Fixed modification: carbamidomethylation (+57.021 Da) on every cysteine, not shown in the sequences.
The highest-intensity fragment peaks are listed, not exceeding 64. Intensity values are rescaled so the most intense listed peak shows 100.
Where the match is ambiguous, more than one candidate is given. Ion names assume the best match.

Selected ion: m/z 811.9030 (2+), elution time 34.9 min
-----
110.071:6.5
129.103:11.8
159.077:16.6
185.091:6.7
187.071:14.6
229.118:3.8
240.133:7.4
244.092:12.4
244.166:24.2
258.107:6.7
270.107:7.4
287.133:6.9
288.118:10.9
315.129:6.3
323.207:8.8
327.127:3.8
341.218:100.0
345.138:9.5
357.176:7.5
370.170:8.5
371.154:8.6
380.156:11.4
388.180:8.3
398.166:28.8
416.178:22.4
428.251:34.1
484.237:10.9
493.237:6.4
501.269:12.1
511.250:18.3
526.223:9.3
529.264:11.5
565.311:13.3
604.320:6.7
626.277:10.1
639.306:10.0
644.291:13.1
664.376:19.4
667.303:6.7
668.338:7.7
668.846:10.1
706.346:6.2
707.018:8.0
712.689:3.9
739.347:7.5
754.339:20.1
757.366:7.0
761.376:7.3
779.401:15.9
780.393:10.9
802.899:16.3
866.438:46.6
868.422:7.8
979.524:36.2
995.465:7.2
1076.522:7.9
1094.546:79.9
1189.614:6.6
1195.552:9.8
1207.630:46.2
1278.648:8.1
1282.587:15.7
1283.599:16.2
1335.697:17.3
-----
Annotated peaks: 341.218 = y3 | 1094.546 = y10 | 866.438 = y8 | 1207.630 = y11 | 979.524 = y9 | 428.251 = y4 | 398.166 = b5-H2O | 244.166 = y2 | 416.178 = b5 | 664.376 = y6 | 511.250 = b6-H2O | 1335.697 = y13 | 159.077 = b2 | 802.899 = precursor-H2O^2 | 1283.599 = b13 isotope | 779.401 = y7 | 1282.587 = b13 | 187.071 = internal GE | 565.311 = y5 | 644.291 = b7 | 244.092 = internal GEG | 501.269 = a6 | 129.103 = y1-H2O | 529.264 = b6 | 288.118 = b3 | 626.277 = b7-H2O | 1195.552 = b12 | 345.138 = b4 | 323.207 = y3-H2O | 388.180 = a5 | 1278.648 = y12 | 1076.522 = y10-H2O | 668.338 = y13^2 | 357.176 = internal GALD | 270.107 = b3-H2O | 761.376 = y15^2 | 757.366 = b8 | 258.107 = internal EGA | 185.091 = internal SP | 604.320 = y11^2 | 1189.614 = y11-H2O | 110.071 = imm(H) | 315.129 = internal GEGA | 229.118 = internal LD | 327.127 = b4-H2O
First choice: TGEGALDLSDVHSPPK
Estimated probability: 99%
Error: -2.0 ppm
Explained intensity: 83%
Cleavages seen: 14 of 15
Protein: Centrosomal protein 43 (CEP43, O95684)
Residues: 144-159
Taxon: Homo sapiens

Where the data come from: The sample was obtained from Homo sapiens. The data were collected using HCD fragmentation.